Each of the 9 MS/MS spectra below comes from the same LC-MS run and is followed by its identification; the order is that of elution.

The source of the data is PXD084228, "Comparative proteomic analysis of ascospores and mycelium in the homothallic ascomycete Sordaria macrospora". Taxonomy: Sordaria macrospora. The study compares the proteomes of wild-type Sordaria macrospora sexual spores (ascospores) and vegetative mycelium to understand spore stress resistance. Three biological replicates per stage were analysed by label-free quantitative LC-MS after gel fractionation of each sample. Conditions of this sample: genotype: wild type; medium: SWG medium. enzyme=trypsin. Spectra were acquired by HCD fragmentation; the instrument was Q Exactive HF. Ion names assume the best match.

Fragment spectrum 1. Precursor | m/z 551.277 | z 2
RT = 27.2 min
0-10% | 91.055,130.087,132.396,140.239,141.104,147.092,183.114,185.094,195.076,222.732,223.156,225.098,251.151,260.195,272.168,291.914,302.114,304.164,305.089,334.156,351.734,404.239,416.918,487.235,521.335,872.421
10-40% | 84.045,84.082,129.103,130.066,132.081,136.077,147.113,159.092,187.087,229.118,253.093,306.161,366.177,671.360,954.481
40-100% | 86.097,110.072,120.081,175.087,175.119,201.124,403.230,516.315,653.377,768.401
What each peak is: 84.045 Imm-E-H2O, 86.097 Imm-L/I, 110.072 Imm-H, 120.081 Imm-F, 159.092 Imm-W, 175.119 y1, 201.124 VE-CO internal, 223.156 HI-CO internal, 225.098 DH-CO internal, 229.118 VE internal, 251.151 HI internal, 253.093 DH internal, 302.114 WD internal, 304.164 y2, 306.161 a2, 334.156 b2, 366.177 DHI internal, 403.230 y3, 516.315 y4, 653.377 y5, 768.401 y6, 954.481 y7
Candidate sequences:
1) FWDHIVER [99%]

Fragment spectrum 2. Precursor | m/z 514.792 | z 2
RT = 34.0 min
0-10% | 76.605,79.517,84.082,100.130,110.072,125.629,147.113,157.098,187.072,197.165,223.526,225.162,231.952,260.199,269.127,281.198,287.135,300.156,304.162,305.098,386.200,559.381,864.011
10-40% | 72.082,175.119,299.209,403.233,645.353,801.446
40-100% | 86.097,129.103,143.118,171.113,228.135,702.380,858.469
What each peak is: 72.082 Imm-V, 86.097 Imm-L/I, 129.103 GV-CO internal, 143.118 a2, 157.098 GV internal, 171.113 b2, 175.119 y1, 187.072 GE internal, 228.135 b3, 287.135 y2-NH3, 300.156 GEL internal, 304.162 y2, 386.200 y3-NH3, 403.233 y3, 645.353 y5, 702.380 y6, 801.446 y7, 858.469 y8
Candidate sequences:
1) GLGVGELVER [99%]

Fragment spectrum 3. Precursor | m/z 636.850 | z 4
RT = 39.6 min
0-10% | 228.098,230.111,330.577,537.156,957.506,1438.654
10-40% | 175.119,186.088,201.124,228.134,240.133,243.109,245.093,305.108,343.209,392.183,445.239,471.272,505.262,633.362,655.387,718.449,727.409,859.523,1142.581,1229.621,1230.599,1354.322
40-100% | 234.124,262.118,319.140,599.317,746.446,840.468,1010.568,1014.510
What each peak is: 186.088 GAG internal, 243.109 NAG internal, 392.183 IDY internal, 445.239 y5, 505.262 IDYL internal, 599.317 y7, 633.362 b5, 718.449 a6, 727.409 y8, 746.446 b6, 859.523 b7, 957.506 y10, 1014.510 y11, 1142.581 y13, 1229.621 y14
Candidate sequences:
1) KIDYLLLNAGITSGAGTEKPGPGGSK [90%]

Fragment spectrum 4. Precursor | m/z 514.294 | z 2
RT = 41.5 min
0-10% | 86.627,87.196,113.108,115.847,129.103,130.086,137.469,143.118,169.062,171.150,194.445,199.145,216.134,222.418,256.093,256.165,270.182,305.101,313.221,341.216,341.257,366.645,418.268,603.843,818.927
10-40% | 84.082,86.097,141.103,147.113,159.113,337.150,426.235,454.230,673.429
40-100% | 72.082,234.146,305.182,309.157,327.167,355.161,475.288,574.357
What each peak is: 72.082 Imm-V, 84.082 Imm-K-NH3, 86.097 Imm-L/I, 129.103 y1-H2O, 130.086 y1-NH3, 147.113 y1, 169.062 b2, 171.150 VV-CO internal, 199.145 VV internal, 216.134 y2-H2O, 234.146 y2, 256.093 b3, 256.165 VVG internal, 270.182 VGI internal, 305.182 y3, 327.167 a4, 337.150 b4-H2O, 355.161 b4, 418.268 y4, 426.235 a5, 454.230 b5, 475.288 y5, 574.357 y6, 673.429 y7
Candidate sequences:
1) (pyro)-QGSVVVGIASK [99%]

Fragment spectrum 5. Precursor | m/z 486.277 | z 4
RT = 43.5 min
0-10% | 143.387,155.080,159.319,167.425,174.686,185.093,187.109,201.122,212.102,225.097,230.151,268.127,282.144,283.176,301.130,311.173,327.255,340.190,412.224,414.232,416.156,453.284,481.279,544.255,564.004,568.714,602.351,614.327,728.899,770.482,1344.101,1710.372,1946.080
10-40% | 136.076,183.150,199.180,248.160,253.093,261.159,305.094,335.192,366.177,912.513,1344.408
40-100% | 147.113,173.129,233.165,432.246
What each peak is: 136.076 Imm-Y, 147.113 y1, 155.080 PG internal, 185.093 PS internal, 212.102 PGG internal, 225.097 DH-CO internal, 230.151 y2-H2O, 233.165 a2, 248.160 y2, 253.093 DH internal, 261.159 b2, 283.176 KPG internal, 301.130 HY internal, 311.173 PGGV internal, 335.192 y3, 366.177 IDH internal, 414.232 y4-H2O, 416.156 DHY internal, 432.246 y4, 481.279 PGGVGI internal, 544.255 DHYK internal, 602.351 b5, 912.513 y10
Candidate sequences:
1) LFLIDHYKPGGVGIPSTK [90%]

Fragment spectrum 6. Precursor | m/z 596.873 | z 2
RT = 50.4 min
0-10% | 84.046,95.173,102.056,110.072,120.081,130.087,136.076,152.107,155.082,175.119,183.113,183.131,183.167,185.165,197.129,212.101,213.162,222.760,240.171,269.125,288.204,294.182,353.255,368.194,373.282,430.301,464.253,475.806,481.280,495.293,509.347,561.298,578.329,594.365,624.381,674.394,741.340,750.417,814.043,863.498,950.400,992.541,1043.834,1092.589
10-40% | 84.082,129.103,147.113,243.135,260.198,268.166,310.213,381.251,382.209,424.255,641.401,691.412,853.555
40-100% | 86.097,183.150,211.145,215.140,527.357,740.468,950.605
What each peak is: 84.046 Imm-E-H2O, 84.082 Imm-K-NH3, 86.097 Imm-L/I, 102.056 Imm-E, 129.103 y1-H2O, 130.087 y1-NH3, 147.113 y1, 155.082 PG internal, 183.150 PL-CO internal, 185.165 LV-CO internal, 211.145 PL internal, 212.101 NP internal, 213.162 LV internal, 215.140 a2, 243.135 b2, 260.198 y2, 268.166 PGL internal, 269.125 NPG internal, 310.213 PLV internal, 368.194 VNPG internal, 373.282 y3, 381.251 PGLL internal, 382.209 NPGL internal, 424.255 PLVN internal, 430.301 y4, 475.806 y9++, 527.357 y5, 578.329 PLVNPG internal, 641.401 y6, 740.468 y7, 853.555 y8, 950.605 y9
Candidate sequences:
1) LEPLVNPGLLK [99%]

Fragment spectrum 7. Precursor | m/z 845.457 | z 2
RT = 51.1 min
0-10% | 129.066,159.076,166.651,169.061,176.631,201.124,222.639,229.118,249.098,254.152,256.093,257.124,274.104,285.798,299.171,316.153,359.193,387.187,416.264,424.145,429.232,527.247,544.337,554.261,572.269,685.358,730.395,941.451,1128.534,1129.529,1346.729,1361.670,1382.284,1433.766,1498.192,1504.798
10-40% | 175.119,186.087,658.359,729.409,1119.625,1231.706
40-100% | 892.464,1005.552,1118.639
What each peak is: 159.076 AS internal, 169.061 b2-NH3, 175.119 y1, 186.087 b2, 201.124 DI-CO internal, 229.118 DI internal, 256.093 ASD-H2O internal, 257.124 b3, 274.104 ASD internal, 316.153 SDI internal, 387.187 ASDI internal, 416.264 y3, 429.232 SDIL internal, 554.261 b6-H2O, 572.269 b6, 658.359 y5, 685.358 b7, 729.409 y6, 892.464 y7, 1005.552 y8, 1118.639 y9, 1231.706 y10, 1346.729 y11, 1433.766 y12, 1504.798 y13
Candidate sequences:
1) GQASDILIYANQIQR [90%]

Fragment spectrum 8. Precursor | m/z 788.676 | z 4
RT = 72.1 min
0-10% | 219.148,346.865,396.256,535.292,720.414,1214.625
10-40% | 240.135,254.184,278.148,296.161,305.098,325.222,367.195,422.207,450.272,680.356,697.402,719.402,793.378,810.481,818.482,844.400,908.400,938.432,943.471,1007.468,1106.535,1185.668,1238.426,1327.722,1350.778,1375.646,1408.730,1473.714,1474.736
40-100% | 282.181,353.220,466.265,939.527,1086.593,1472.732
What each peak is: 240.135 AAP internal, 278.148 PPT-H2O internal, 282.181 PAL internal, 296.161 PPT internal, 353.220 APAL internal, 367.195 APPT internal, 422.207 y3, 450.272 PALAP internal, 466.265 PPTAV internal, 535.292 y4, 697.402 b7, 793.378 y6, 810.481 b8, 844.400 y7-CH4SO, 908.400 y7, 939.527 b9, 943.471 y8-CH4SO, 1007.468 y8, 1086.593 b10, 1106.535 y9, 1185.668 b11, 1214.625 y11-CH4SO, 1327.722 b13, 1408.730 y13-CH4SO, 1472.732 y13
Candidate sequences:
1) KLVGNNALEFVAAPALAPPTAVVDEELM(ox)QK [90%]

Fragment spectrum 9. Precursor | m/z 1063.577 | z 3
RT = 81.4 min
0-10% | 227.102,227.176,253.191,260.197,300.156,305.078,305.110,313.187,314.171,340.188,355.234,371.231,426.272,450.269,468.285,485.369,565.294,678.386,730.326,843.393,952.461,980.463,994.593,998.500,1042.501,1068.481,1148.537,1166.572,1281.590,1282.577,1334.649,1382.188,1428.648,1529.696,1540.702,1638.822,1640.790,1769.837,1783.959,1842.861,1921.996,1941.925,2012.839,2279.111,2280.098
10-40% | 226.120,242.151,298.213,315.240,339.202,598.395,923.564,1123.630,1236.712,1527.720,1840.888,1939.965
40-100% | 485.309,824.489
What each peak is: 226.120 QP internal, 227.102 PE internal, 227.176 LL internal, 242.151 LQ internal, 260.197 y2, 298.213 b3, 300.156 PTT internal, 314.171 IEA internal, 339.202 LQP internal, 340.188 PEI internal, 355.234 LLQ internal, 371.231 y3-NH3, 426.272 b4, 468.285 y4-NH3, 485.309 y4, 565.294 PEIPQ internal, 598.395 y5, 678.386 PEIPQL internal, 824.489 y7, 923.564 y8, 994.593 y9, 1123.630 y10, 1236.712 y11
Candidate sequences:
1) ALLQPTTSLDDLHSVDFVIEAVPEIPQLK [90%]